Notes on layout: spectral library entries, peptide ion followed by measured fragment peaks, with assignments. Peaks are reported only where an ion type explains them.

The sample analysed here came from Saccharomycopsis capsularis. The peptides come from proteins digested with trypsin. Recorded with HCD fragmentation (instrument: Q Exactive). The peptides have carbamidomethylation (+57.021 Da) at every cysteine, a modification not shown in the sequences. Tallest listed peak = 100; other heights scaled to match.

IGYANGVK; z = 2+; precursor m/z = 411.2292
<pre>
136.075 = 100 Y immonium;
708.364 = 100 y7;
147.112 = 63 y1;
129.102 = 54 y1-H2O;
130.086 = 41 y1-NH3;
246.180 = 30 y2;
651.345 = 29 y6;
171.112 = 28 b2;
488.280 = 20 y5;
243.109 = 20 internal-ANG;
303.202 = 16 y3;
417.246 = 13 y4;
334.176 = 13 b3;
143.118 = 12 a2;
400.218 = 10 y4-NH3;
193.097 = 10 internal-GY-CO;
221.092 = 9 internal-GY;
172.071 = 9 internal-NG;
691.337 = 7 y7-NH3;
186.087 = 7 internal-AN
</pre>
Match confidence: firm, 99%